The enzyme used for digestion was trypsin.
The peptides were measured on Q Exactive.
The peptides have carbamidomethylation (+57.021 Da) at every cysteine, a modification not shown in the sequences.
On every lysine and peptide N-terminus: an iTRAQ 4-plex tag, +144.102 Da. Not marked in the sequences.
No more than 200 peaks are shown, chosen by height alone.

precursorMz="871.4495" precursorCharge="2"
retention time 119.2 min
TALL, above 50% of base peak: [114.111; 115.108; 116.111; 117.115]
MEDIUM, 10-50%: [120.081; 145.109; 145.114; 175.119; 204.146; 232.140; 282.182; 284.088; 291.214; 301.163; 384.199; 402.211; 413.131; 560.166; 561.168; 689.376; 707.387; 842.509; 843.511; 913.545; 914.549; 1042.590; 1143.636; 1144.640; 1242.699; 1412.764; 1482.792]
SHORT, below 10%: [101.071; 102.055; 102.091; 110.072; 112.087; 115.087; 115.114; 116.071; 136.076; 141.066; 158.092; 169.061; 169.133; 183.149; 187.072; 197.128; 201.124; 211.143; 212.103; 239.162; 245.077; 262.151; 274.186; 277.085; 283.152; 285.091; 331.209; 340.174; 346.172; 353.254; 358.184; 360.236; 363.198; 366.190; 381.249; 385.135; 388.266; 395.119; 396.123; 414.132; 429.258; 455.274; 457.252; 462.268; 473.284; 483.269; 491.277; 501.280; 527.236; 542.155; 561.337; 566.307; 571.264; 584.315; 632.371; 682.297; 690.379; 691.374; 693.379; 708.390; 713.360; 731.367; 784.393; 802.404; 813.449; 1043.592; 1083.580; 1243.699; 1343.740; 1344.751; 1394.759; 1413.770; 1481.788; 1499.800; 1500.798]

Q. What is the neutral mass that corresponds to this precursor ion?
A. 1740.884 Da [(m/z − 1.00728) × 2].

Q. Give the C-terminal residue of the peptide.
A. R, that is, arginine.

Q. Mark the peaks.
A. 102.055: Imm-E; 112.087: Imm-R-NH3; 114.111: reporter; 115.108: reporter; 115.114: reporter; 116.111: reporter; 117.115: reporter; 145.109: intact tag; 158.092: y1-NH3; 175.119: y1; 204.146: a1; 232.140: b1; 262.151: y2; 282.182: internal API; 301.163: b2-H3PO4; 346.172: y3-NH3; 363.198: y3; 381.249: internal PIAV; 402.211: b3-H3PO4; 462.268: y4; 501.280: b4-H3PO4; 561.337: y5; 632.371: y6; 682.297: b5-H2O; 731.367: b6-H3PO4; 802.404: b7-H3PO4; 842.509: y8; 843.511: y8 13C; 913.545: y9; 914.549: y9 13C; 1042.590: y10; 1043.592: y10 13C; 1083.580: b10-H3PO4; 1143.636: y11; 1144.640: y11 13C; 1242.699: y12; 1243.699: y12 13C; 1343.740: y13; 1344.751: y13 13C; 1412.764: y14-H3PO4; 1413.770: y14-H3PO4 13C

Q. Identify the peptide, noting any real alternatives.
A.
#1 SS(+79.97)TVTEAPIAVVTSR	high
#2 SST(+79.97)VTEAPIAVVTSR	very low
Localization is not certain.

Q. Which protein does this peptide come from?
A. Serine/threonine-protein kinase Nek9 (Nek9, Q8K1R7), residues 331 to 345.

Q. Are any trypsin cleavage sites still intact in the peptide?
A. The peptide contains none.

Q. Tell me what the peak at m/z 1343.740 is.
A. At m/z 1343.740 the ion is y13, which denotes the last 13 residues (TVTEAPIAVVTSR), charge 1+.

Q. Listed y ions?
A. y1, y2, y3, y4, y5, y6, y8, y9, y10, y11, y12 and y13.